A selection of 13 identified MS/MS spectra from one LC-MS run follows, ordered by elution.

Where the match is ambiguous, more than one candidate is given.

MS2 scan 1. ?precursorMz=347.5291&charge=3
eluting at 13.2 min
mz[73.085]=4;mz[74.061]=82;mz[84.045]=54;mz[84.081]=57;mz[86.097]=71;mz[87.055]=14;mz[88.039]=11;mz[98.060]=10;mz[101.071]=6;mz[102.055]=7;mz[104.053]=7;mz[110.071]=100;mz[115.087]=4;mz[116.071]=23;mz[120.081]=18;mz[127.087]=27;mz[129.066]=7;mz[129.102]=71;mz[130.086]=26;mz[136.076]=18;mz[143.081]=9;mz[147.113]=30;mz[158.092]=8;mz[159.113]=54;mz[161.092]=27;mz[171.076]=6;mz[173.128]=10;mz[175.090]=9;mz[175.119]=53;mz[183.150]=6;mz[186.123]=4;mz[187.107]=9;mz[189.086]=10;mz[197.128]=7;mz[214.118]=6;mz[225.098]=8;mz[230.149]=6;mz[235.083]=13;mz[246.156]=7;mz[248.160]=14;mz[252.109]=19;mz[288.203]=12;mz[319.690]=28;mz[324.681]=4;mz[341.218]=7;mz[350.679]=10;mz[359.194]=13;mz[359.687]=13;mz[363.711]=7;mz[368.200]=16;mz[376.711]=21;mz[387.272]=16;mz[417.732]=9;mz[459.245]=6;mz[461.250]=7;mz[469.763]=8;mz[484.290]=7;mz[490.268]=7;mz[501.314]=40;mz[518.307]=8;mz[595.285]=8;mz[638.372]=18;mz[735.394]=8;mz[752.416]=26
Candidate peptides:
1. VTNHELVTK	0.90
Explained intensity: 46%
Backbone bonds with an ion: 3 of 8
Measured neutral mass: 1039.565 Da
Labelled peaks: {"y1(2+)": 74.061, "immonium E-H2O": 84.045, "immonium K-NH3": 84.081, "immonium L/I": 86.097, "immonium N": 87.055, "immonium E": 102.055, "immonium H": 110.071, "y2-NH3(2+)": 116.071, "y1-H2O": 129.102, "y1-NH3": 130.086, "y1": 147.113, "a2": 173.128, "y2-H2O": 230.149, "y2": 248.160, "y6(2+)": 363.711}

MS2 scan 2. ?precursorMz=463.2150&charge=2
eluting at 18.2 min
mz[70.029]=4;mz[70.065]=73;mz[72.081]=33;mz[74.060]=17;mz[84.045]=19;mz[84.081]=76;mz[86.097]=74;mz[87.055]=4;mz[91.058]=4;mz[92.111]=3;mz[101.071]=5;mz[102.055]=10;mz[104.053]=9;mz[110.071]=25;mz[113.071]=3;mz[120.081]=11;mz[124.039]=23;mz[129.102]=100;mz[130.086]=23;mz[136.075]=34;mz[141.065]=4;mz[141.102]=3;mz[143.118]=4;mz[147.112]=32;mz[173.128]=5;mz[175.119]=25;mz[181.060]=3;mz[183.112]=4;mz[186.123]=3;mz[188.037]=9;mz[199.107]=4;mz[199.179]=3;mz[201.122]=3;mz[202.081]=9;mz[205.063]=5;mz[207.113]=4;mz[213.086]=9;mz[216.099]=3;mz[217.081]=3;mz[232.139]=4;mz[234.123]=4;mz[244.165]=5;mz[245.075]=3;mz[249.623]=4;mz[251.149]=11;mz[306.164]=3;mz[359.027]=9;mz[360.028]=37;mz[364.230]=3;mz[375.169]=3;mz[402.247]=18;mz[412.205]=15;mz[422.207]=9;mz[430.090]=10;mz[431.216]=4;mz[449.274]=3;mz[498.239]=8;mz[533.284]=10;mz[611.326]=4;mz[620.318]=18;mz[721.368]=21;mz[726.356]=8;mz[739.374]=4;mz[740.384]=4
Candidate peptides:
1. GM[+15.9949]TSMGAVR	0.99
Explained intensity: 18%
Backbone bonds with an ion: 5 of 8
Measured neutral mass: 924.415 Da
Labelled peaks: {"immonium V": 72.081, "immonium T": 74.060, "immonium M": 104.053, "b2-CH4SO": 141.065, "y1": 175.119, "b2": 205.063, "y4": 402.247, "prec-CH4SO(2+)": 431.216, "y5": 533.284, "y6": 620.318, "y7": 721.368}

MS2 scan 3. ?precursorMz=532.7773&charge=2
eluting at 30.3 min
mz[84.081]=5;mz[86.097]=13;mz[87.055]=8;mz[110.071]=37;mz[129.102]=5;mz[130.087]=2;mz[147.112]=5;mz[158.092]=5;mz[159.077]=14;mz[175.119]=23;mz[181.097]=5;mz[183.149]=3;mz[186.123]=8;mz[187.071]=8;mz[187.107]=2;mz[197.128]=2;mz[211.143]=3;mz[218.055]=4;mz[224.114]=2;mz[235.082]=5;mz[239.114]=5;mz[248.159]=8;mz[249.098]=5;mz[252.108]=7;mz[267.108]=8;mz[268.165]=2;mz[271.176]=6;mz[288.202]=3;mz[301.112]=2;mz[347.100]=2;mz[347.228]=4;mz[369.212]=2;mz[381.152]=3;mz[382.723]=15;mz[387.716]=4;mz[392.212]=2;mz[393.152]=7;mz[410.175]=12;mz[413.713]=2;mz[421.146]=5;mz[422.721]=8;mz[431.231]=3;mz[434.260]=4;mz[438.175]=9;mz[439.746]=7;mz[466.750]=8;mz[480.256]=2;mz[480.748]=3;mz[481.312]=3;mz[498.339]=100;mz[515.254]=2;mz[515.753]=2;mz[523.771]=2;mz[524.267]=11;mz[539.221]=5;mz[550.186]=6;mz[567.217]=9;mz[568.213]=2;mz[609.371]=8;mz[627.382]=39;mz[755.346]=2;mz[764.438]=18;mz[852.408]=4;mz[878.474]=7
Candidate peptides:
1. DANHEPILR	0.99
Explained intensity: 80%
Backbone bonds with an ion: 6 of 8
Measured neutral mass: 1063.540 Da
Labelled peaks: {"immonium L/I": 86.097, "immonium N": 87.055, "immonium H": 110.071, "y1-NH3": 158.092, "a2": 159.077, "y1": 175.119, "internal PI-CO": 183.149, "b2": 187.071, "internal PI": 211.143, "internal NH-CO": 224.114, "internal HE-CO": 239.114, "internal HE-H2O": 249.098, "internal NH": 252.108, "internal HE": 267.108, "y2-NH3": 271.176, "y2": 288.202, "b3": 301.112, "internal NHE": 381.152, "y6(2+)": 382.723, "a4": 410.175, "b4-NH3": 421.146, "y7-NH3(2+)": 431.231, "b4": 438.175, "y7(2+)": 439.746, "y8-NH3(2+)": 466.750, "y4-NH3": 481.312, "y4": 498.339, "prec-H2O(2+)": 523.771, "prec-NH3(2+)": 524.267, "a5": 539.221, "b5-NH3": 550.186, "b5": 567.217, "y5-H2O": 609.371, "y5": 627.382, "y6": 764.438, "y7": 878.474}

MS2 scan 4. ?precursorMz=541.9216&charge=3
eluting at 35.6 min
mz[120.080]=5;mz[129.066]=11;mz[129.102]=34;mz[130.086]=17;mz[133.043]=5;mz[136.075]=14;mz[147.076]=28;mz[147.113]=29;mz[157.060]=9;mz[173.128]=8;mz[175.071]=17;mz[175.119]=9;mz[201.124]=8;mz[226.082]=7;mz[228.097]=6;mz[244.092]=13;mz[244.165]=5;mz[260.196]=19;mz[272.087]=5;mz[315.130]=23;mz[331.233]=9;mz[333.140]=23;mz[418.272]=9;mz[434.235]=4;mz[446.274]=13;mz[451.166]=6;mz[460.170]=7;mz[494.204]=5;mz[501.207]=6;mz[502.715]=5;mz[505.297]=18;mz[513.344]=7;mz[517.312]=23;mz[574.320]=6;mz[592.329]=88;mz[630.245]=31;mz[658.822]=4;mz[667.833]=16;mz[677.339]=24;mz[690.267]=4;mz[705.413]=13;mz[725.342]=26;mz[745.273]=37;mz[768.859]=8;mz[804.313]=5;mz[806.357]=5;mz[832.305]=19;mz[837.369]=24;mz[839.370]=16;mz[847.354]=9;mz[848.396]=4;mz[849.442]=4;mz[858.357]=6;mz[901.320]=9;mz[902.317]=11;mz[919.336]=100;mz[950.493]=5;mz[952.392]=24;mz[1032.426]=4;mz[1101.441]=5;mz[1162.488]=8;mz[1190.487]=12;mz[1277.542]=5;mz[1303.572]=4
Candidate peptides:
1. SSDERDNDISSSAIK	0.99
Explained intensity: 57%
Backbone bonds with an ion: 11 of 14
Measured neutral mass: 1622.743 Da
Labelled peaks: {"y1-H2O": 129.102, "y1-NH3": 130.086, "a2": 147.076, "y1": 147.113, "b2-H2O": 157.060, "b2": 175.071, "y4-NH3(2+)": 201.124, "y2": 260.196, "b3-H2O": 272.087, "y3": 331.233, "internal SSSA": 333.140, "b8-H2O(2+)": 451.166, "b8(2+)": 460.170, "internal RDND": 501.207, "y5": 505.297, "y6-H2O": 574.320, "y6": 592.329, "y12-H2O(2+)": 658.822, "y12(2+)": 667.833, "b6": 690.267, "y7": 705.413, "y13(2+)": 725.342, "y14(2+)": 768.859, "b7": 804.313, "b8-H2O": 901.320, "b8-NH3": 902.317, "b8": 919.336, "b9": 1032.426, "b10-H2O": 1101.441}
Looks chimeric with: MDC[+57.0215]C[+57.0215]ASIAR [z=2] - y1 175.119, y4 446.274, y5 517.312, y6 677.339, y7 837.369, y8 952.392

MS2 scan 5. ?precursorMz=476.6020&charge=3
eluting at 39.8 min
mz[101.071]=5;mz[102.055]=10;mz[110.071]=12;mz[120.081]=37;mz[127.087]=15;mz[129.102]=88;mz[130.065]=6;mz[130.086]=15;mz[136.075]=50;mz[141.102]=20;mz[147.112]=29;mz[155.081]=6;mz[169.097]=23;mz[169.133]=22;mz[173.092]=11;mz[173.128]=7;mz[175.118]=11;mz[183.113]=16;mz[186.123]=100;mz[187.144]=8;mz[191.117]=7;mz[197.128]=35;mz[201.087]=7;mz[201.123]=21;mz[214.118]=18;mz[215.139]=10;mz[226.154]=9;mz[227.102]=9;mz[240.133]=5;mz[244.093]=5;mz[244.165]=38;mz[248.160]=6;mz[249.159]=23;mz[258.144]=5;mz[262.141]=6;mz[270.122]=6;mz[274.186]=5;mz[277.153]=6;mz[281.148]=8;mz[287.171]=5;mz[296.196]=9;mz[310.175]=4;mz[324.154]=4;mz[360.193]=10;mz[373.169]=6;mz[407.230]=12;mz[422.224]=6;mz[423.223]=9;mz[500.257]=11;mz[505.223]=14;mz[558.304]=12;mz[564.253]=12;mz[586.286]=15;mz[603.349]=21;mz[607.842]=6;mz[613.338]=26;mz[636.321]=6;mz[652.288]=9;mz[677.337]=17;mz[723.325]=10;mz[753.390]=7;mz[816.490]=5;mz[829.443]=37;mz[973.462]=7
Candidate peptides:
1. NVVTGKPEPVYPK	0.99
Explained intensity: 50%
Backbone bonds with an ion: 7 of 12
Measured neutral mass: 1426.784 Da
Labelled peaks: {"immonium E": 102.055, "y1-H2O": 129.102, "y1-NH3": 130.086, "immonium Y": 136.075, "y1": 147.112, "a2": 186.123, "b2": 214.118, "y2-H2O": 226.154, "internal VTG-H2O": 240.133, "y2": 244.165, "internal VTG": 258.144, "internal TGK": 287.171, "internal PEP": 324.154, "internal PVY": 360.193, "y3": 407.230, "internal PEPV": 423.223, "y10(2+)": 558.304, "internal PEPVY": 586.286, "y5": 603.349, "y11(2+)": 607.842, "y7": 829.443}

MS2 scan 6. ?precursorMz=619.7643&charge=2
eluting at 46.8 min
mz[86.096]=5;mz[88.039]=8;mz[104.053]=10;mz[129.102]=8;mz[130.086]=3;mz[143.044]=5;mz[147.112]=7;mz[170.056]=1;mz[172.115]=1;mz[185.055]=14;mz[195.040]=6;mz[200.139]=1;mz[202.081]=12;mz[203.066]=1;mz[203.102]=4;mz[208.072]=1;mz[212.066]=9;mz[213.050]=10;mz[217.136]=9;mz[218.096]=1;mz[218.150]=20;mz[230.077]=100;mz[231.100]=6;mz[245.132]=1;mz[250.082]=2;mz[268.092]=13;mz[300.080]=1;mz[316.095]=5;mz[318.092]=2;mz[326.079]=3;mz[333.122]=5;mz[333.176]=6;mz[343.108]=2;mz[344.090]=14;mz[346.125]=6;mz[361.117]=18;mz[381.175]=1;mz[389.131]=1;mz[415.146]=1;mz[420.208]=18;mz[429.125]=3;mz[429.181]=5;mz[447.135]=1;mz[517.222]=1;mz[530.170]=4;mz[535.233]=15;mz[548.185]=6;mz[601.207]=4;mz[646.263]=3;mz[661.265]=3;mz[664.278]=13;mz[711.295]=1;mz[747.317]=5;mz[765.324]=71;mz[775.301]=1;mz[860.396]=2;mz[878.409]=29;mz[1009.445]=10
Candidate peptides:
1. DNMITEDSDAK	0.99
Explained intensity: 85%
Backbone bonds with an ion: 9 of 10
Measured neutral mass: 1237.514 Da
Labelled peaks: {"immonium L/I": 86.096, "a1": 88.039, "immonium M": 104.053, "y1-H2O": 129.102, "y1-NH3": 130.086, "y1": 147.112, "internal DS-H2O": 185.055, "y2-H2O": 200.139, "a2": 202.081, "internal DS": 203.066, "b2-H2O": 212.066, "b2-NH3": 213.050, "internal MI-CO": 217.136, "y2": 218.150, "b2": 230.077, "internal MI": 245.132, "internal DSD-H2O": 300.080, "internal DSD": 318.092, "a3": 333.122, "y3": 333.176, "b3-H2O": 343.108, "b3-NH3": 344.090, "internal TED": 346.125, "b3": 361.117, "internal DSDA": 389.131, "y4": 420.208, "internal EDSD": 447.135, "y5-H2O": 517.222, "y5": 535.233, "y6-H2O": 646.263, "y6": 664.278, "y7-H2O": 747.317, "y7": 765.324, "y8-H2O": 860.396, "y8": 878.409, "y9": 1009.445}

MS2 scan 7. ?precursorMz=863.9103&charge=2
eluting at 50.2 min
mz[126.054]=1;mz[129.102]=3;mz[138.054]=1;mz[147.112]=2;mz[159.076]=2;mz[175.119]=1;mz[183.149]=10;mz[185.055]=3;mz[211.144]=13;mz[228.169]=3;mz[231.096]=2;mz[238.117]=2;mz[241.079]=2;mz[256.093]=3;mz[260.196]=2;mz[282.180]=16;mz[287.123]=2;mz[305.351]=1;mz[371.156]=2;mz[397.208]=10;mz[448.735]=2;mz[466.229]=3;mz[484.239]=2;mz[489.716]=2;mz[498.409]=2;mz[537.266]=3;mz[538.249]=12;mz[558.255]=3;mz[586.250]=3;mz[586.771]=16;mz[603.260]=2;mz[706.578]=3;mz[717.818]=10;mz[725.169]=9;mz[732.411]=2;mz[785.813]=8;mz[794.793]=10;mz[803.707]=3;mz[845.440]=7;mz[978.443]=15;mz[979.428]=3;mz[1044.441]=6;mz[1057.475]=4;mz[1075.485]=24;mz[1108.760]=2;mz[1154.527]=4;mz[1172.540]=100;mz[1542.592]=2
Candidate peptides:
1. DSAPLAPPPSTSESNEK	0.90
Explained intensity: 70%
Backbone bonds with an ion: 6 of 16
Measured neutral mass: 1725.806 Da
Labelled peaks: {"y1-H2O": 129.102, "y1": 147.112, "internal SA": 159.076, "internal PL-CO": 183.149, "b2-H2O": 185.055, "internal PL": 211.144, "b3-H2O": 256.093, "internal APL": 282.180, "b4": 371.156, "b5-H2O": 466.229, "b5": 484.239, "y9(2+)": 489.716, "b6-H2O": 537.266, "y10(2+)": 538.249, "y11(2+)": 586.771, "y9": 978.443, "y10-H2O": 1057.475, "y10": 1075.485, "y11-H2O": 1154.527, "y11": 1172.540}

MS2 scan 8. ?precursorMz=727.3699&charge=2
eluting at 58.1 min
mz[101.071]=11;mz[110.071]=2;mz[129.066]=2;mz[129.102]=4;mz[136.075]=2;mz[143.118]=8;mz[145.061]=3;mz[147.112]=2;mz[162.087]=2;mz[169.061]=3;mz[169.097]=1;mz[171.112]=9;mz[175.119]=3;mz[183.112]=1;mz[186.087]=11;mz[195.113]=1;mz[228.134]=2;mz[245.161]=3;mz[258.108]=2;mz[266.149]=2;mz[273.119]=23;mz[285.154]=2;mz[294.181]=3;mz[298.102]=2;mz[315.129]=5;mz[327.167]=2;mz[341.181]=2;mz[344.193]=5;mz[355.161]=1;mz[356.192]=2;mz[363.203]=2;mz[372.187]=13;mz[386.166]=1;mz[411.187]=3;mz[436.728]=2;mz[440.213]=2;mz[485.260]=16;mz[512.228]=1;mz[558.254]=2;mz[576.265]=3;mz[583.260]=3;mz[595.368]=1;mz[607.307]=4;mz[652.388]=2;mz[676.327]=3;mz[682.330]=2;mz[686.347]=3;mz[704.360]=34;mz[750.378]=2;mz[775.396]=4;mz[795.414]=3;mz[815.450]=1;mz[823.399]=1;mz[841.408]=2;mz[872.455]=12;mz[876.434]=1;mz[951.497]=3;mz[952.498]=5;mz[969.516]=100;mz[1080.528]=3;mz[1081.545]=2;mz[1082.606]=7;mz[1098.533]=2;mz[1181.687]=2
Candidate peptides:
1. AVGQEPPAPPSEFK	0.99
Explained intensity: 38%
Backbone bonds with an ion: 9 of 13
Measured neutral mass: 1452.725 Da
Labelled peaks: {"immonium Q": 101.071, "y1-H2O": 129.102, "a2": 143.118, "y1": 147.112, "internal PA": 169.097, "b2": 171.112, "internal GQ": 186.087, "internal PP": 195.113, "b3": 228.134, "internal QE": 258.108, "internal PPA": 266.149, "internal VGQ": 285.154, "y2": 294.181, "internal GQE": 315.129, "internal QEP": 355.161, "b4": 356.192, "internal PPAP": 363.203, "internal PPSE": 411.187, "y8(2+)": 436.728, "internal PPSEF": 558.254, "y5": 607.307, "y6-H2O": 686.347, "y6": 704.360, "b8": 750.378, "y7": 775.396, "y8": 872.455, "y9-H2O": 951.497, "y10-H2O": 1080.528}

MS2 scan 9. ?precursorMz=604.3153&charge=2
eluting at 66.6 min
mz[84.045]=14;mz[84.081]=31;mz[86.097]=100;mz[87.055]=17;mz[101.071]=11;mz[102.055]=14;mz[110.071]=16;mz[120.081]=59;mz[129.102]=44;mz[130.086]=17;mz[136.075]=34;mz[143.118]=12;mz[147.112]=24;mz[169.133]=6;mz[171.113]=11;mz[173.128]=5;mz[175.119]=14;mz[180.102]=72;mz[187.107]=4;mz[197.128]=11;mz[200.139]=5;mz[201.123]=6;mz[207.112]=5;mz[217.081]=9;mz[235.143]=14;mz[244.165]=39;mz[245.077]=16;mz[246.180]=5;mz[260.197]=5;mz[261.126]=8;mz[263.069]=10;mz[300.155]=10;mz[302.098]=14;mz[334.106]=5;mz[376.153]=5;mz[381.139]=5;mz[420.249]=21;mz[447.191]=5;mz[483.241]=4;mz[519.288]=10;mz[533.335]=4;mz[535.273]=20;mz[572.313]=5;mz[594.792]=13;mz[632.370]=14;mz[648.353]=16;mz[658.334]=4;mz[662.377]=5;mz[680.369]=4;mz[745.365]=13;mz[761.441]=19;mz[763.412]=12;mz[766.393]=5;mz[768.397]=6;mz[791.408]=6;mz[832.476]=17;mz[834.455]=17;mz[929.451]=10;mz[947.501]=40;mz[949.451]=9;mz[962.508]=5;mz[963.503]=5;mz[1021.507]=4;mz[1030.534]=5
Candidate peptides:
1. LM[+15.9949]DALIDSSVK	0.99
Explained intensity: 42%
Backbone bonds with an ion: 8 of 10
Measured neutral mass: 1206.616 Da
Labelled peaks: {"immonium K-NH3": 84.081, "immonium L/I": 86.097, "y1-H2O": 129.102, "y1-NH3": 130.086, "y1": 147.112, "b2-CH4SO": 197.128, "y2": 246.180, "b2": 261.126, "internal DAL": 300.155, "internal M[+15.9949]DA": 334.106, "b3": 376.153, "y4": 420.249, "b4": 447.191, "y5": 535.273, "prec-CH4SO(2+)": 572.313, "y6": 648.353, "y7": 761.441, "y8": 832.476, "y9": 947.501, "y10-CH4SO": 1030.534}

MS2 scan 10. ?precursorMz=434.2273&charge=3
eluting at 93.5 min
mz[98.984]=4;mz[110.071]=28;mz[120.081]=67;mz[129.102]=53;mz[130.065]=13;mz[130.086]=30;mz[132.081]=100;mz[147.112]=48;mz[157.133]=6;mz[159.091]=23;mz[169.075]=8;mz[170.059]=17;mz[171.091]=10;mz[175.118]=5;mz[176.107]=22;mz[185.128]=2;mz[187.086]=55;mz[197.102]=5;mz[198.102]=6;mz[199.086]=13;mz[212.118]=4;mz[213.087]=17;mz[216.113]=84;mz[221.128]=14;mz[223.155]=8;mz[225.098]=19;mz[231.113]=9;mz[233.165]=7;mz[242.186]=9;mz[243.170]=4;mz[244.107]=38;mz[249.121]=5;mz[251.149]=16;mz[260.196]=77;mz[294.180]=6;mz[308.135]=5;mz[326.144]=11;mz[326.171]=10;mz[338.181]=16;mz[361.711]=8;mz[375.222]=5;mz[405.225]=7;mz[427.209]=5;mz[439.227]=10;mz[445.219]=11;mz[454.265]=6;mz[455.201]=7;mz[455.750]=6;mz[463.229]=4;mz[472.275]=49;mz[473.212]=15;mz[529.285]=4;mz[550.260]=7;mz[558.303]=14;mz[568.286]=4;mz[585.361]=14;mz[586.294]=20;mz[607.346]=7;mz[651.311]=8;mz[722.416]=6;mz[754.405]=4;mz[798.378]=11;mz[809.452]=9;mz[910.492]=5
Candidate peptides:
1. GWFTSHLPDLK	0.99
Explained intensity: 66%
Backbone bonds with an ion: 9 of 10
Measured neutral mass: 1299.660 Da
Labelled peaks: {"immonium H": 110.071, "immonium F": 120.081, "y1-H2O": 129.102, "y1-NH3": 130.086, "y1": 147.112, "immonium W": 159.091, "internal SH-CO": 197.102, "internal PD": 213.087, "a2": 216.113, "internal FT-CO": 221.128, "internal HL-CO": 223.155, "internal SH": 225.098, "internal FT-H2O": 231.113, "y2-H2O": 242.186, "y2-NH3": 243.170, "b2": 244.107, "internal FT": 249.121, "internal HL": 251.149, "y2": 260.196, "internal TSH-H2O": 308.135, "internal TSH": 326.144, "internal LPD": 326.171, "internal SHL": 338.181, "y6(2+)": 361.711, "y3": 375.222, "y7(2+)": 405.225, "internal TSHL": 439.227, "y4-H2O": 454.265, "y8(2+)": 455.750, "internal HLPD": 463.229, "y4": 472.275, "internal FTSH": 473.212, "y9(2+)": 529.285, "y5": 585.361, "y6": 722.416, "y7": 809.452, "y8": 910.492}

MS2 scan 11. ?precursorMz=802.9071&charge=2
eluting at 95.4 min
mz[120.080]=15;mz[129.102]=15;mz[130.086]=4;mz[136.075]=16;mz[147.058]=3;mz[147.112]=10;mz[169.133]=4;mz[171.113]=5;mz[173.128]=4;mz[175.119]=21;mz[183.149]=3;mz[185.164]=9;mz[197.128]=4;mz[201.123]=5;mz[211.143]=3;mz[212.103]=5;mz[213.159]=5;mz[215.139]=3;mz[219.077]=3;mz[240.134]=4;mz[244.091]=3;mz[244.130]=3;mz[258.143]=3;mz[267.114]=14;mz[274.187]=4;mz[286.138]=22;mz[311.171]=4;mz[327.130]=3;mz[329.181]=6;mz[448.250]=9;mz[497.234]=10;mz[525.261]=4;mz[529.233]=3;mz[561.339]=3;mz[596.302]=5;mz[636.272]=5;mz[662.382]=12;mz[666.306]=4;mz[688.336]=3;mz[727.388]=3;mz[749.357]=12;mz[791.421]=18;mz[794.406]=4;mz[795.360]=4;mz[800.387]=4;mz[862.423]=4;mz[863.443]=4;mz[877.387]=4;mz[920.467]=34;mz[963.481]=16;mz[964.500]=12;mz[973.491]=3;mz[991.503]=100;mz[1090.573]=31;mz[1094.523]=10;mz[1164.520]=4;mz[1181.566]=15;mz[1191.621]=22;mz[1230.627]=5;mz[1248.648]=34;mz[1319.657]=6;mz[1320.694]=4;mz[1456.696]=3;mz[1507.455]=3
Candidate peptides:
1. LGDAGTVAEETLSSVR	0.99
Explained intensity: 59%
Backbone bonds with an ion: 13 of 15
Measured neutral mass: 1603.800 Da
Labelled peaks: {"b2": 171.113, "internal TV-CO": 173.128, "y1": 175.119, "internal TL-H2O": 197.128, "internal TV": 201.123, "internal TL": 215.139, "internal GDA": 244.091, "a3": 258.143, "y2": 274.187, "b3": 286.138, "internal AGTV": 329.181, "y4": 448.250, "b6-H2O": 497.234, "y5": 561.339, "b7-H2O": 596.302, "y6": 662.382, "y7": 791.421, "y8": 920.467, "y9-H2O": 973.491, "y9": 991.503, "y10": 1090.573, "y11": 1191.621, "y12-H2O": 1230.627, "y12": 1248.648}

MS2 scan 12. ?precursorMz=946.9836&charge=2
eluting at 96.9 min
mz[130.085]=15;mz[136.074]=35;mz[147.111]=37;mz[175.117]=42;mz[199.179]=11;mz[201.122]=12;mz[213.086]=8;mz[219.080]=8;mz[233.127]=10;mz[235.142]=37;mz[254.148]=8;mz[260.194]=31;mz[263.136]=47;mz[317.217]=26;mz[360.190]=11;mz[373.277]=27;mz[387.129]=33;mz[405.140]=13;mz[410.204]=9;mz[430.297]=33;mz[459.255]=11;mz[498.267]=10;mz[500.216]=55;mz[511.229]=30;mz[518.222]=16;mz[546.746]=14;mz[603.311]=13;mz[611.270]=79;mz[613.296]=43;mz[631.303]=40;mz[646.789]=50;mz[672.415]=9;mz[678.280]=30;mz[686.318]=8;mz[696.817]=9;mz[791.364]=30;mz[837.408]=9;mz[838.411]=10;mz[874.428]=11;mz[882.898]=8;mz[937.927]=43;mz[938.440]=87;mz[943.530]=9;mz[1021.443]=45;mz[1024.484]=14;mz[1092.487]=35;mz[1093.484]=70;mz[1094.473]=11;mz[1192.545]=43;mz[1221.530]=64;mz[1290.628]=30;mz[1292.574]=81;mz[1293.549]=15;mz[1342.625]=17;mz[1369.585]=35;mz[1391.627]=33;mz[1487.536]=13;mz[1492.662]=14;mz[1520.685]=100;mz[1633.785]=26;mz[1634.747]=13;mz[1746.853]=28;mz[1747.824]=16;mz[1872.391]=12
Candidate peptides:
1. NYREDITEAEAVELLK	0.99
Explained intensity: 45%
Backbone bonds with an ion: 10 of 15
Measured neutral mass: 1891.953 Da
Labelled peaks: {"y1-NH3": 130.085, "immonium Y": 136.074, "y1": 147.111, "y2": 260.194, "y3": 373.277, "b8(2+)": 511.229, "b9(2+)": 546.746, "b10(2+)": 611.270, "b11(2+)": 646.789, "y6": 672.415, "b5": 678.280, "b6": 791.364, "b8": 1021.443, "b9": 1092.487, "b10": 1221.530, "b11": 1292.574, "b12": 1391.627, "b13": 1520.685, "b14": 1633.785, "b15": 1746.853}

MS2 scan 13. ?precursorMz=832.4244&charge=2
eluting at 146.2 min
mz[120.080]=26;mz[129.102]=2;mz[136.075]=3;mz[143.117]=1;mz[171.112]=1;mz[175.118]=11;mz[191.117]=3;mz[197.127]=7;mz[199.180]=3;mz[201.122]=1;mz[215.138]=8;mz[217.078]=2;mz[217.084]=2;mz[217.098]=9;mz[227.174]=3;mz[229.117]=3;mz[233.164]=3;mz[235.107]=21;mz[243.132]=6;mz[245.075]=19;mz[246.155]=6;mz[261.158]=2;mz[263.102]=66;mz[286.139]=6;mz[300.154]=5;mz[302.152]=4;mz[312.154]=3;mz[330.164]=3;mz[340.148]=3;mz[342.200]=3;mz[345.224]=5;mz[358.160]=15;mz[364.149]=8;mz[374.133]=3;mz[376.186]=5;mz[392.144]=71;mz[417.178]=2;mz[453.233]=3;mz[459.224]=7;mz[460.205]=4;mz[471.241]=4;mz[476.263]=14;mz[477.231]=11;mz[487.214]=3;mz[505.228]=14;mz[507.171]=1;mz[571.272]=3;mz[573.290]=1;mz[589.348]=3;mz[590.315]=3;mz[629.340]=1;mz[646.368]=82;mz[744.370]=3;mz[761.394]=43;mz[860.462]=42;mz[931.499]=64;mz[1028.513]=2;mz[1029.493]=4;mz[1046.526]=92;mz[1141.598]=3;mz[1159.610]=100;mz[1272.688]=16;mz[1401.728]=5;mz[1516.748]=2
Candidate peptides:
1. FDEILDAVDGIMVAR	0.99
Explained intensity: 92%
Backbone bonds with an ion: 14 of 14
Measured neutral mass: 1662.834 Da
Labelled peaks: {"immonium F": 120.080, "internal AV-CO": 143.117, "internal AV": 171.112, "y1": 175.118, "internal IL-CO": 199.180, "internal LD-CO": 201.122, "internal EI-CO": 215.138, "internal IL": 227.174, "internal LD": 229.117, "a2": 235.107, "internal EI": 243.132, "internal DE": 245.075, "y2": 246.155, "b2": 263.102, "internal DAV": 286.139, "internal LDA": 300.154, "internal GIM": 302.152, "internal DEI-H2O": 340.148, "internal ILD": 342.200, "y3": 345.224, "internal DEI": 358.160, "a3": 364.149, "b3-H2O": 374.133, "b3": 392.144, "internal DGIM": 417.178, "internal DEIL": 471.241, "y4": 476.263, "a4": 477.231, "b4-H2O": 487.214, "b4": 505.228, "y5": 589.348, "y6-NH3": 629.340, "y6": 646.368, "y7-NH3": 744.370, "y7": 761.394, "y8": 860.462, "y9": 931.499, "y10-H2O": 1028.513, "y10-NH3": 1029.493, "y10": 1046.526, "y11-H2O": 1141.598, "y11": 1159.610, "y12": 1272.688, "y13": 1401.728, "y14": 1516.748}

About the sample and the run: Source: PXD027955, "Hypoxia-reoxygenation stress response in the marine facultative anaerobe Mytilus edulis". Sample origin: Mytilus edulis. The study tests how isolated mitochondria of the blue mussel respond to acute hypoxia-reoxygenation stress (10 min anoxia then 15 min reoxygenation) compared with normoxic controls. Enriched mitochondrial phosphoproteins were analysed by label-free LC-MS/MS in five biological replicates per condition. The sample: material: digestive gland mitochondria; extract: phosphoprotein enrichment; treatment: hypoxia-reoxygenation (10 min anoxia, 15 min reoxygenation). Digestion protease: trypsin. Mass spectrometer used: Q Exactive.